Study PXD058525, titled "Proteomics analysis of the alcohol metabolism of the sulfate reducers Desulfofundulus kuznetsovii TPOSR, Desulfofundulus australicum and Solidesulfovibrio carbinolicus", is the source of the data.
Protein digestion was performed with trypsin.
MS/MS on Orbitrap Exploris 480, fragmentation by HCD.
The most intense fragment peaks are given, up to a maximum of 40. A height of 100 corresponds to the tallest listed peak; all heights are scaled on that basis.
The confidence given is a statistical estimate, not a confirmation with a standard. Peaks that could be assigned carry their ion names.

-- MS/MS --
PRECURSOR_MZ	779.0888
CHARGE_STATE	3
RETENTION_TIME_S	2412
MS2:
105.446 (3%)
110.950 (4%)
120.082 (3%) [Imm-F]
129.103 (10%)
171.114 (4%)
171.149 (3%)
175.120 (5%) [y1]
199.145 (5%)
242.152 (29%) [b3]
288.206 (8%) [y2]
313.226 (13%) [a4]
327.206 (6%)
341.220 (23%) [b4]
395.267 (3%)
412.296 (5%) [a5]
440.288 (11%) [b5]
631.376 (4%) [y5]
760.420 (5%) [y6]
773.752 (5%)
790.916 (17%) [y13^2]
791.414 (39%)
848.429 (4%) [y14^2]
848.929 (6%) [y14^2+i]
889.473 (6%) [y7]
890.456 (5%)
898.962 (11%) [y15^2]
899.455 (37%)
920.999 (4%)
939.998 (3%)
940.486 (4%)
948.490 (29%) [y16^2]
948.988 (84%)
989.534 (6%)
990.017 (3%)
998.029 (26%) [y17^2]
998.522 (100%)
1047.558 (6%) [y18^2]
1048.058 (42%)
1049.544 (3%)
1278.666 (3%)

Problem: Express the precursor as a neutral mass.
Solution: 2334.245 Da, obtained as 3 × (m/z − 1.00728).

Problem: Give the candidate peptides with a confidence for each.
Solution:
1) AGIVVVTDFRGMTVEELTELR (99%)

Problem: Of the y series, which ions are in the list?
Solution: y1, y2, y5, y6, y7, y13, y14, y15, y16, y17 and y18.

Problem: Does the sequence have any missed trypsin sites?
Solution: Missed cleavages: 1; C-terminal to R10.